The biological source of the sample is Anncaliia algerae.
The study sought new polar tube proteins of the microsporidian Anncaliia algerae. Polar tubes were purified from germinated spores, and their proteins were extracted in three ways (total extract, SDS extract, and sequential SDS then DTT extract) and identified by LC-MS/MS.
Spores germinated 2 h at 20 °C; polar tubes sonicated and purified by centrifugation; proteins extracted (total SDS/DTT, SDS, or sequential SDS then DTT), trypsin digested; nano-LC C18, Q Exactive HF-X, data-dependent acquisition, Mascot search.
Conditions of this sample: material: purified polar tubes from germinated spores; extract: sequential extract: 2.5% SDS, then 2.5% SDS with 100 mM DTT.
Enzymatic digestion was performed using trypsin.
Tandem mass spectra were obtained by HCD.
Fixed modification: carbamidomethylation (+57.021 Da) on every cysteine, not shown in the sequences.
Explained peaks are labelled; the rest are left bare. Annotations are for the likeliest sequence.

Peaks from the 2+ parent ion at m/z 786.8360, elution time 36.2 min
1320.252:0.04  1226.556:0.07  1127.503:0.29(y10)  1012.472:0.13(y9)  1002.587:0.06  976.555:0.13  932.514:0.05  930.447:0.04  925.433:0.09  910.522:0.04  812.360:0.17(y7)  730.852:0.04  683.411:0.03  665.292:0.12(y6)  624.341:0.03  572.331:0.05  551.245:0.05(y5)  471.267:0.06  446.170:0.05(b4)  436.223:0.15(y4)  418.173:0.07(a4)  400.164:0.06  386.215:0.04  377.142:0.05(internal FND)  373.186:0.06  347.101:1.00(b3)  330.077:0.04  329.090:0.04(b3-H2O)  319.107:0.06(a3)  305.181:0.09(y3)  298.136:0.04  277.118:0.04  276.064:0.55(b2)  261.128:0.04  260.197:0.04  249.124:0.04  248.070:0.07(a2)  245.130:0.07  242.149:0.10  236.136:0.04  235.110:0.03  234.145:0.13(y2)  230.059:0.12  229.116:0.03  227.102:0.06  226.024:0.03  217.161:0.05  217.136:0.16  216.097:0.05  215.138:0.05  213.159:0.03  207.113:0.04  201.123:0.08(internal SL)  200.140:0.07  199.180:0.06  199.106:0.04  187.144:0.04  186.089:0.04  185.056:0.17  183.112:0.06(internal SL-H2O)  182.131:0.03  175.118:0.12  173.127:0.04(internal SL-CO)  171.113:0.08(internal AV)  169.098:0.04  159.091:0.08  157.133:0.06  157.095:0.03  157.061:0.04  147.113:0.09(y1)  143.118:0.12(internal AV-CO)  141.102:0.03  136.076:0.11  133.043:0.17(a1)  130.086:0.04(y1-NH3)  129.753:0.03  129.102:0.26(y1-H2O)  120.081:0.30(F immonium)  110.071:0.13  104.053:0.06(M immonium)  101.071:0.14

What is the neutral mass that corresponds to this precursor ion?
By the relation M = (m/z − 1.00728) × 2, M is 1571.657 Da.

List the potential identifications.
CDAVDSLFNDMASK, probability 99%

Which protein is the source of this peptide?
60S ribosomal protein L20 (H312_02000, A0A059F0B7), residues 111 to 124.

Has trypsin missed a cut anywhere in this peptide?
There are none.

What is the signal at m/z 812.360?
Ion y7 is the peak at m/z 812.360: the last 7 residues (FNDMASK), charge 1+.

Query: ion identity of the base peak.
m/z 347.101, ion b3, the first 3 residues (CDA), charge 1+.